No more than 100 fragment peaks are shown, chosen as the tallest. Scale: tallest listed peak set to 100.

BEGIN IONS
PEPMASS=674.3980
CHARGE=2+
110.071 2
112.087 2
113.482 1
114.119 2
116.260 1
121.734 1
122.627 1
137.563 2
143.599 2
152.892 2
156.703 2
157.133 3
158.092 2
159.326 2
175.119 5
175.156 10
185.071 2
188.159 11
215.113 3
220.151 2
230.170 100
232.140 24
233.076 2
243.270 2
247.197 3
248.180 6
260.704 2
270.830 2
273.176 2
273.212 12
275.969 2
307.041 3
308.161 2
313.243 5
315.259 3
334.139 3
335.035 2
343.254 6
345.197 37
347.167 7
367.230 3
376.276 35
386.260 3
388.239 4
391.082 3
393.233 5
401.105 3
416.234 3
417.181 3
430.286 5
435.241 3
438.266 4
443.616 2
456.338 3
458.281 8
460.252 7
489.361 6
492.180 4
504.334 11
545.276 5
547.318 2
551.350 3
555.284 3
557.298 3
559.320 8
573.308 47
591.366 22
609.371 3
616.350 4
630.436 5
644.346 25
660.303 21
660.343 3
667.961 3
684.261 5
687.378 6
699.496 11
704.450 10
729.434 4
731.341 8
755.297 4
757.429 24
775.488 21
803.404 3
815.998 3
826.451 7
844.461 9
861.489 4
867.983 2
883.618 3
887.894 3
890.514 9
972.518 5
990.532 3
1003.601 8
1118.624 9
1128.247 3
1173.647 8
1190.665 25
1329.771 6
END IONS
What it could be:
1) [+229.1629]-DIDALSQK[+229.1629] [0.99]
Theoretical neutral mass: 1346.7811 Da; Precursor mass error: +0.2 ppm; Share of listed intensity explained: 51%; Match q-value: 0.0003; Species: Mus musculus
Fragment assignments: y1 = 376.28, y2 = 504.33, y3 = 591.37, y4 = 704.45, y5 = 775.49, y6 = 890.51, y7 = 1003.60, b1 = 345.20, b2 = 458.28, b3 = 573.31, b4 = 644.35, b5 = 757.43, b6 = 844.46, b7 = 972.52, b6-18 = 826.45, a2 = 430.29, a4 = 616.35, a5 = 729.43, whole tag = 230.17

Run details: In terms of species, the sample is from Mus musculus. Sample conditions: strain: C57BL/6J; genotype: wild type. The digest was prepared with trypsin. Source instrument: Orbitrap Fusion Lumos.